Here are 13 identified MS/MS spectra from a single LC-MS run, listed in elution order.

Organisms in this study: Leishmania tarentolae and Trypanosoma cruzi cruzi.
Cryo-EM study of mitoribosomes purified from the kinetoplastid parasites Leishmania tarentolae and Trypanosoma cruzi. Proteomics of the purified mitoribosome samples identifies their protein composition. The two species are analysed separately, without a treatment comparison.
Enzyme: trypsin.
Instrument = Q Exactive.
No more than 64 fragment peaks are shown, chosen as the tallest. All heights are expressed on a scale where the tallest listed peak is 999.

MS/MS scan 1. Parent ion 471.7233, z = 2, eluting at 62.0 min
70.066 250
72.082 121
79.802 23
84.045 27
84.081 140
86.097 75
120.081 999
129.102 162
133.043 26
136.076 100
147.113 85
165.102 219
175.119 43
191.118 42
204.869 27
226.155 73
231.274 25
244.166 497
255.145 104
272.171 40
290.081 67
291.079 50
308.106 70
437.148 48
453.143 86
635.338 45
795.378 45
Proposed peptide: FC(+57.02)EYVPK, probability 0.99
Formula: C44H63N9O12S
Error: +0.4 ppm
Protein match: Superoxide dismutase, putative (LtaPh_3027600, A0A640KMR3)
Observed mass: 941.432 Da
Peak identities:
70.066 250 immonium P
72.082 121 immonium V
79.802 23 unknown
84.045 27 immonium E-H2O
84.081 140 immonium K-NH3
86.097 75 unknown
120.081 999 immonium F
129.102 162 y1-H2O
133.043 26 immonium C(cam)
136.076 100 immonium Y
147.113 85 y1
165.102 219 unknown
175.119 43 unknown
191.118 42 unknown
204.869 27 unknown
226.155 73 y2-H2O
231.274 25 unknown
244.166 497 y2
255.145 104 unknown
272.171 40 unknown
290.081 67 int. C(+57.02)E
291.079 50 unknown
308.106 70 b2
437.148 48 b3
453.143 86 int. C(+57.02)EY
635.338 45 y5
795.378 45 y6

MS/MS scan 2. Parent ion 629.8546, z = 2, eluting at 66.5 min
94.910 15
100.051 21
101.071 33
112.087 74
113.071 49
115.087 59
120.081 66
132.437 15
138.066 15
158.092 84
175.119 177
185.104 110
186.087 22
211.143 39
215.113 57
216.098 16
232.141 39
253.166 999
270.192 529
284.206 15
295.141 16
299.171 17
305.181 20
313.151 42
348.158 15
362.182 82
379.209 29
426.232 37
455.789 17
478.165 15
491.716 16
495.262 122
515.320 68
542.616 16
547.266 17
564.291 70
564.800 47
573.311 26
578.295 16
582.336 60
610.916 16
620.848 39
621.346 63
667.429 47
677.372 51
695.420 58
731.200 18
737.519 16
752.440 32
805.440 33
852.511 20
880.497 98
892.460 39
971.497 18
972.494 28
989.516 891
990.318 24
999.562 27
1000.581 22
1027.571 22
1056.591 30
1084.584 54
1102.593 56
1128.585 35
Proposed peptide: IRPSQIGQFGR, probability 0.99
Formula: C55H91N19O15
Error: +0.4 ppm
Protein match: A-kinase anchor protein 7-like phosphoesterase domain-containing protein (LtaPh_3207000, A0A640KNW8)
Observed mass: 1257.695 Da
Peak identities:
94.910 15 unknown
100.051 21 unknown
101.071 33 immonium Q
112.087 74 immonium R-NH3
113.071 49 unknown
115.087 59 unknown
120.081 66 immonium F
132.437 15 unknown
138.066 15 unknown
158.092 84 y1-NH3
175.119 177 y1
185.104 110 unknown
186.087 22 int. GQ
211.143 39 unknown
215.113 57 y2-NH3
216.098 16 int. SQ
232.141 39 y2
253.166 999 b2-NH3
270.192 529 b2
284.206 15 unknown
295.141 16 int. PSQ-H2O
299.171 17 int. QIG
305.181 20 unknown
313.151 42 int. PSQ
348.158 15 unknown
362.182 82 y3-NH3
379.209 29 y3
426.232 37 int. PSQI
455.789 17 unknown
478.165 15 unknown
491.716 16 unknown
495.262 122 y9^2
515.320 68 unknown
542.616 16 unknown
547.266 17 y5-NH3
564.291 70 y5
564.800 47 y10-NH3^2
573.311 26 y10^2
578.295 16 unknown
582.336 60 b5
610.916 16 unknown
620.848 39 p-H2O^2
621.346 63 p-NH3^2
667.429 47 a6
677.372 51 y6
695.420 58 b6
731.200 18 unknown
737.519 16 unknown
752.440 32 b7
805.440 33 y7
852.511 20 a8
880.497 98 b8
892.460 39 y8
971.497 18 y9-H2O
972.494 28 y9-NH3
989.516 891 y9
990.318 24 unknown
999.562 27 unknown
1000.581 22 unknown
1027.571 22 b9
1056.591 30 a10
1084.584 54 b10
1102.593 56 unknown
1128.585 35 y10-NH3

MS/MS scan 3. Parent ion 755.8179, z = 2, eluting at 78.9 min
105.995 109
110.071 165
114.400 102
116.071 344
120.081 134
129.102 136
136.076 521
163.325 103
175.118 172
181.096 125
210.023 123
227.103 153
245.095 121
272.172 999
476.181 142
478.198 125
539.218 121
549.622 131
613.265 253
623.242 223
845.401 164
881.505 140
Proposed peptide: M(+15.99)PEEYGNTWDPR, probability 0.90
Formula: C65H91N17O23S
Error: +1.2 ppm
Protein match: Uncharacterized protein (LtaPh_3224700, A0A640KQ02)
Observed mass: 1509.621 Da
Peak identities:
105.995 109 unknown
110.071 165 unknown
114.400 102 unknown
116.071 344 unknown
120.081 134 unknown
129.102 136 unknown
136.076 521 immonium Y
163.325 103 unknown
175.118 172 y1
181.096 125 b2-CH4SO
210.023 123 unknown
227.103 153 int. PE
245.095 121 b2
272.172 999 y2
476.181 142 unknown
478.198 125 unknown
539.218 121 unknown
549.622 131 unknown
613.265 253 unknown
623.242 223 unknown
845.401 164 y7
881.505 140 unknown

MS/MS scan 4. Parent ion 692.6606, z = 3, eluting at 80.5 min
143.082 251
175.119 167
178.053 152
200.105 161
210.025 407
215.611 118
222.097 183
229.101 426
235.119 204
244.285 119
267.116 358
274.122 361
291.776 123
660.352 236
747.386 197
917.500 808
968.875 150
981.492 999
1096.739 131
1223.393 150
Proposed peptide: AAMYTGDAQSVPHSPLQM(+15.99)R, probability 0.90
Formula: C87H138N26O29S2
Error: +1.7 ppm
Protein match: Uncharacterized protein (LtaPh_1612200, A0A640KCQ4)
Observed mass: 2074.960 Da
Peak identities:
143.082 251 b2
175.119 167 y1
178.053 152 unknown
200.105 161 unknown
210.025 407 unknown
215.611 118 unknown
222.097 183 unknown
229.101 426 unknown
235.119 204 unknown
244.285 119 unknown
267.116 358 unknown
274.122 361 b3
291.776 123 unknown
660.352 236 y5
747.386 197 y6
917.500 808 y8-CH4SO
968.875 150 unknown
981.492 999 y8
1096.739 131 unknown
1223.393 150 unknown

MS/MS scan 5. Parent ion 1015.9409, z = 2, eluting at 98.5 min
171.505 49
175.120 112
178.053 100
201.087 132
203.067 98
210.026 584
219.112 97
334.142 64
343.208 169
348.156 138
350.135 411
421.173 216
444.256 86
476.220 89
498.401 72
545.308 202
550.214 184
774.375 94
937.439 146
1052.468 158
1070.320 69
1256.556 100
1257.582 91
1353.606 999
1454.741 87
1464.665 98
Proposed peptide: SDFAEQPGFDYNDTTPAR, probability 0.99
Formula: C88H123N23O33
Error: +0.9 ppm
Protein match: Dihydrolipoamide acetyltransferaselike protein (LtaPh_2105601, A0A640KEZ3)
Observed mass: 2029.867 Da
Peak identities:
171.505 49 unknown
175.120 112 y1
178.053 100 unknown
201.087 132 int. AE
203.067 98 b2
210.026 584 unknown
219.112 97 int. FA
334.142 64 int. DFA
343.208 169 y3
348.156 138 int. FAE
350.135 411 b3
421.173 216 b4
444.256 86 y4
476.220 89 unknown
498.401 72 unknown
545.308 202 y5
550.214 184 b5
774.375 94 y7
937.439 146 y8
1052.468 158 y9
1070.320 69 unknown
1256.556 100 y11
1257.582 91 unknown
1353.606 999 y12
1454.741 87 unknown
1464.665 98 unknown

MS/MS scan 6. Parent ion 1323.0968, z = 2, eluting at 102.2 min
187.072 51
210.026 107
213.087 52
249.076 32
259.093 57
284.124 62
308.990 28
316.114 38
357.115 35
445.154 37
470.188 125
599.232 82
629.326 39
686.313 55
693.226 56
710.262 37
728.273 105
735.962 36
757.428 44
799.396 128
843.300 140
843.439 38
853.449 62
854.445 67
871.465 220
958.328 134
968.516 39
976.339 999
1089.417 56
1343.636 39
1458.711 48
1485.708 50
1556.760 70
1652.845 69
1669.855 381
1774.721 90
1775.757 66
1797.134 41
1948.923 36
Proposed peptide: VLNSSGAKNPPSGFEAIPDAGEEEDD, probability 0.90
Formula: C111H169N29O46
Error: +0.5 ppm
Protein match: Uncharacterized protein (LtaPh_2701800, A0A640KK98)
Observed mass: 2644.179 Da
Peak identities:
187.072 51 int. DA
210.026 107 unknown
213.087 52 int. PD
249.076 32 y2
259.093 57 int. EE
284.124 62 int. PDA
308.990 28 unknown
316.114 38 int. GEE
357.115 35 unknown
445.154 37 int. GEEE
470.188 125 int. PDAGE
599.232 82 int. PDAGEE
629.326 39 b7
686.313 55 unknown
693.226 56 y6
710.262 37 unknown
728.273 105 unknown
735.962 36 unknown
757.428 44 b8
799.396 128 unknown
843.300 140 unknown
843.439 38 unknown
853.449 62 b9-H2O
854.445 67 b9-NH3
871.465 220 b9
958.328 134 y9-H2O
968.516 39 b10
976.339 999 y9
1089.417 56 y10
1343.636 39 unknown
1458.711 48 unknown
1485.708 50 b15
1556.760 70 b16
1652.845 69 b17-NH3
1669.855 381 b17
1774.721 90 y17
1775.757 66 unknown
1797.134 41 unknown
1948.923 36 unknown

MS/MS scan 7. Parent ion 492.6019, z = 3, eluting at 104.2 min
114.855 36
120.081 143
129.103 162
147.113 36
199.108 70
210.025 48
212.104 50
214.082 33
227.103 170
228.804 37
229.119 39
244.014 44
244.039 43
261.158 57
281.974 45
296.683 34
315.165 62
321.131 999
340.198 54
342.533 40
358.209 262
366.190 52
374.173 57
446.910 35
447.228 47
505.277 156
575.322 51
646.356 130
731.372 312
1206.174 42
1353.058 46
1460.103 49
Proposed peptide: AKDIFAVPEFPNK, probability 0.99
Formula: C70H106N16O19
Error: +1.3 ppm
Protein match: Ribosomal protein L11, putative (LtaPh_2722900, A0A640KJI4)
Observed mass: 1474.784 Da
Peak identities:
114.855 36 unknown
120.081 143 immonium F
129.103 162 y1-H2O
147.113 36 y1
199.108 70 unknown
210.025 48 unknown
212.104 50 unknown
214.082 33 unknown
227.103 170 unknown
228.804 37 unknown
229.119 39 unknown
244.014 44 unknown
244.039 43 unknown
261.158 57 y2
281.974 45 unknown
296.683 34 unknown
315.165 62 b3
321.131 999 unknown
340.198 54 y3-H2O
342.533 40 unknown
358.209 262 y3
366.190 52 y6^2
374.173 57 int. PEF
446.910 35 unknown
447.228 47 int. DIFA
505.277 156 y4
575.322 51 b5
646.356 130 b6
731.372 312 y6
1206.174 42 unknown
1353.058 46 unknown
1460.103 49 unknown

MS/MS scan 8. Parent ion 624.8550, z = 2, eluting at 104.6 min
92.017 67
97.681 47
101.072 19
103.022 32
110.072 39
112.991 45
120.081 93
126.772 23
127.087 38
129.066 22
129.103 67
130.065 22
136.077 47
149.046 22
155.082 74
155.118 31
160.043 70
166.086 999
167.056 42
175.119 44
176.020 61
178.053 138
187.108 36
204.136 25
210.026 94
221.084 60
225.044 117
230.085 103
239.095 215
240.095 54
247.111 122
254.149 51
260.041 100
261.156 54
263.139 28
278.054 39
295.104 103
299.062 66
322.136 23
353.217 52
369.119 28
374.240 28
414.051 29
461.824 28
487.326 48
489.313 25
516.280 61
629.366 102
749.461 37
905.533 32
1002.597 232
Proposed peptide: VM(+15.99)PGVVYLIGGK, probability 0.99
Formula: C58H97N13O15S
Error: +0.5 ppm
Protein match: Uncharacterized protein (LtaPh_0801200, A0A640KAH6)
Observed mass: 1247.695 Da
Peak identities:
92.017 67 unknown
97.681 47 unknown
101.072 19 unknown
103.022 32 unknown
110.072 39 unknown
112.991 45 unknown
120.081 93 unknown
126.772 23 unknown
127.087 38 unknown
129.066 22 unknown
129.103 67 y1-H2O
130.065 22 unknown
136.077 47 immonium Y
149.046 22 unknown
155.082 74 unknown
155.118 31 unknown
160.043 70 unknown
166.086 999 unknown
167.056 42 unknown
175.119 44 unknown
176.020 61 unknown
178.053 138 unknown
187.108 36 y2-NH3
204.136 25 y2
210.026 94 unknown
221.084 60 unknown
225.044 117 unknown
230.085 103 unknown
239.095 215 unknown
240.095 54 unknown
247.111 122 b2
254.149 51 unknown
260.041 100 unknown
261.156 54 y3
263.139 28 unknown
278.054 39 unknown
295.104 103 unknown
299.062 66 unknown
322.136 23 unknown
353.217 52 unknown
369.119 28 unknown
374.240 28 y4
414.051 29 unknown
461.824 28 unknown
487.326 48 y5
489.313 25 unknown
516.280 61 unknown
629.366 102 unknown
749.461 37 y7
905.533 32 y9
1002.597 232 y10

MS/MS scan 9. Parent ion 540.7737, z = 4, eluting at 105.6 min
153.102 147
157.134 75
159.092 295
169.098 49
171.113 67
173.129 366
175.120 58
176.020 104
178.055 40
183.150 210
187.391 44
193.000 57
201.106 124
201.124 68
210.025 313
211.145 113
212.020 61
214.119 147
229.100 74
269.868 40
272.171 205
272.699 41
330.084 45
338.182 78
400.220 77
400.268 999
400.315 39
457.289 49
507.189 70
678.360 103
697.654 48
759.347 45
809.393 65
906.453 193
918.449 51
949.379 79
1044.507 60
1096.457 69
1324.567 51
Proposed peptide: SLHKYNWDPLPMYDPRK, probability 0.90
Formula: C100H146N26O26S
Error: +1.6 ppm
Protein match: Uncharacterized protein (LtaPh_3307201, A0A640KRR6)
Observed mass: 2159.066 Da
Peak identities:
153.102 147 unknown
157.134 75 unknown
159.092 295 immonium W
169.098 49 unknown
171.113 67 unknown
173.129 366 a2
175.120 58 unknown
176.020 104 unknown
178.055 40 unknown
183.150 210 int. PL-CO
187.391 44 unknown
193.000 57 unknown
201.106 124 int. PM-CO
201.124 68 b2
210.025 313 unknown
211.145 113 int. PL
212.020 61 unknown
214.119 147 unknown
229.100 74 int. PM
269.868 40 unknown
272.171 205 unknown
272.699 41 unknown
330.084 45 unknown
338.182 78 b3
400.220 77 unknown
400.268 999 y3
400.315 39 unknown
457.289 49 unknown
507.189 70 int. PMYD
678.360 103 y5
697.654 48 unknown
759.347 45 unknown
809.393 65 y6
906.453 193 y7
918.449 51 unknown
949.379 79 unknown
1044.507 60 unknown
1096.457 69 unknown
1324.567 51 unknown

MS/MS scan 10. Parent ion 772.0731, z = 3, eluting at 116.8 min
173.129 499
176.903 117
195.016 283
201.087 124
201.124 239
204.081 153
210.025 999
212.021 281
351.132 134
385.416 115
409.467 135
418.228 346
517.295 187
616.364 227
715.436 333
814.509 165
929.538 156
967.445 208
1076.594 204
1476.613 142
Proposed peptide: VTPREPEGTAEAFDVVVVGVDK, probability 0.90
Formula: C102H164N26O35
Error: +5.3 ppm
Protein match: Uncharacterized protein (LtaPh_1612200, A0A640KCQ4)
Observed mass: 2313.197 Da
Peak identities:
173.129 499 a2
176.903 117 unknown
195.016 283 unknown
201.087 124 int. AE
201.124 239 b2
204.081 153 unknown
210.025 999 unknown
212.021 281 unknown
351.132 134 unknown
385.416 115 unknown
409.467 135 unknown
418.228 346 y4
517.295 187 y5
616.364 227 y6
715.436 333 y7
814.509 165 y8
929.538 156 y9
967.445 208 unknown
1076.594 204 y10
1476.613 142 unknown

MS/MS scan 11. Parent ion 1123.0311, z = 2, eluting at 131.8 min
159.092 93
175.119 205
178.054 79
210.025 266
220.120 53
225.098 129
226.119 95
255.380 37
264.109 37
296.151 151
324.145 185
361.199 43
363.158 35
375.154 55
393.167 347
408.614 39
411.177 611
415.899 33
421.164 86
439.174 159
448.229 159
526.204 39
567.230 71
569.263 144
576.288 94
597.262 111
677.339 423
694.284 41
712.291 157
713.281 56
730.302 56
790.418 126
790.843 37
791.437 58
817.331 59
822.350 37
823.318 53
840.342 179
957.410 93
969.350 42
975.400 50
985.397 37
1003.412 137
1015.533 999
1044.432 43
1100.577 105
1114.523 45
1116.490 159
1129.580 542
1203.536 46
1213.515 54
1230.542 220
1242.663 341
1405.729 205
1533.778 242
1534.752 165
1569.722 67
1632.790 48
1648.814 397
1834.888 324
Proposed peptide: WSHWDQYLNPQITQSWR, probability 0.99
Formula: C104H141N29O28
Error: -1.1 ppm
Protein match: Large ribosomal subunit protein uL15/eL18 domain-containing protein (LtaPh_1600200, A0A640KE63)
Observed mass: 2244.048 Da
Peak identities:
159.092 93 immonium W
175.119 205 y1
178.054 79 unknown
210.025 266 unknown
220.120 53 unknown
225.098 129 int. SH
226.119 95 int. PQ
255.380 37 unknown
264.109 37 unknown
296.151 151 int. HW-CO
324.145 185 int. HW
361.199 43 y2
363.158 35 unknown
375.154 55 unknown
393.167 347 b3-H2O
408.614 39 unknown
411.177 611 b3
415.899 33 unknown
421.164 86 unknown
439.174 159 int. HWD
448.229 159 y3
526.204 39 int. SHWD
567.230 71 int. HWDQ
569.263 144 a4
576.288 94 y4
597.262 111 b4
677.339 423 y5
694.284 41 b5-H2O
712.291 157 b5
713.281 56 unknown
730.302 56 unknown
790.418 126 y6
790.843 37 unknown
791.437 58 unknown
817.331 59 unknown
822.350 37 unknown
823.318 53 b6-NH3
840.342 179 b6
957.410 93 unknown
969.350 42 unknown
975.400 50 unknown
985.397 37 b7-H2O
1003.412 137 b7
1015.533 999 y8
1044.432 43 unknown
1100.577 105 unknown
1114.523 45 p-NH3^2
1116.490 159 b8
1129.580 542 y9
1203.536 46 unknown
1213.515 54 b9-NH3
1230.542 220 b9
1242.663 341 y10
1405.729 205 y11
1533.778 242 y12
1534.752 165 unknown
1569.722 67 unknown
1632.790 48 unknown
1648.814 397 y13
1834.888 324 y14

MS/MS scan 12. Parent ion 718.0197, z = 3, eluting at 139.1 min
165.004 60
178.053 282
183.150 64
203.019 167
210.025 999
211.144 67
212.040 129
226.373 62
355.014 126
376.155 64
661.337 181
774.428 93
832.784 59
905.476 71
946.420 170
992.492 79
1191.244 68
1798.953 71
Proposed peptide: RMPWPYDLTSMIFNQPR, probability 0.90
Formula: C98H146N26O25S2
Error: -1.0 ppm
Protein match: 30s ribosomal protein S17-like protein (LtaPh_3538600, A0A640KTH7)
Observed mass: 2151.037 Da
Peak identities:
165.004 60 unknown
178.053 282 unknown
183.150 64 unknown
203.019 167 unknown
210.025 999 unknown
211.144 67 unknown
212.040 129 unknown
226.373 62 unknown
355.014 126 unknown
376.155 64 unknown
661.337 181 y5
774.428 93 y6
832.784 59 unknown
905.476 71 y7
946.420 170 b7
992.492 79 y8
1191.244 68 unknown
1798.953 71 unknown

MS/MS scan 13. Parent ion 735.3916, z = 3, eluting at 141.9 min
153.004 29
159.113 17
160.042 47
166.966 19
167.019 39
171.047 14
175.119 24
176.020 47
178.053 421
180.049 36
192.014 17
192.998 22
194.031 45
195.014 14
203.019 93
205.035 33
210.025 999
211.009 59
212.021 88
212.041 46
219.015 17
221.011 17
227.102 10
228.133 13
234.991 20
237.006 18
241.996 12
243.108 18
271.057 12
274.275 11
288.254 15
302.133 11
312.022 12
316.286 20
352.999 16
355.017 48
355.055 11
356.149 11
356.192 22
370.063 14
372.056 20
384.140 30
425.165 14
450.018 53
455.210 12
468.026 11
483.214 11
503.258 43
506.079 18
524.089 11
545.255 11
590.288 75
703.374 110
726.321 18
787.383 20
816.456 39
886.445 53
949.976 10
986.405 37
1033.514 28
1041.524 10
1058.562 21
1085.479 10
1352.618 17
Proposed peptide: SVDKDLEVFLNQLLSGAAER, probability 0.90
Formula: C96H158N26O33
Error: +2.0 ppm
Protein match: Enoyl-CoA hydratase/isomerase domain-containing protein (LtaPh_3633800, A0A640KUU3)
Observed mass: 2203.153 Da
Peak identities:
153.004 29 unknown
159.113 17 a2
160.042 47 unknown
166.966 19 unknown
167.019 39 unknown
171.047 14 unknown
175.119 24 y1
176.020 47 unknown
178.053 421 unknown
180.049 36 unknown
192.014 17 unknown
192.998 22 unknown
194.031 45 unknown
195.014 14 unknown
203.019 93 unknown
205.035 33 unknown
210.025 999 unknown
211.009 59 unknown
212.021 88 unknown
212.041 46 unknown
219.015 17 unknown
221.011 17 unknown
227.102 10 unknown
228.133 13 unknown
234.991 20 unknown
237.006 18 unknown
241.996 12 unknown
243.108 18 unknown
271.057 12 unknown
274.275 11 unknown
288.254 15 unknown
302.133 11 b3
312.022 12 unknown
316.286 20 unknown
352.999 16 unknown
355.017 48 unknown
355.055 11 unknown
356.149 11 unknown
356.192 22 unknown
370.063 14 unknown
372.056 20 unknown
384.140 30 unknown
425.165 14 unknown
450.018 53 unknown
455.210 12 unknown
468.026 11 unknown
483.214 11 unknown
503.258 43 y5
506.079 18 unknown
524.089 11 unknown
545.255 11 b5
590.288 75 y6
703.374 110 y7
726.321 18 unknown
787.383 20 b7
816.456 39 y8
886.445 53 b8
949.976 10 unknown
986.405 37 unknown
1033.514 28 b9
1041.524 10 y10-NH3
1058.562 21 y10
1085.479 10 unknown
1352.618 17 unknown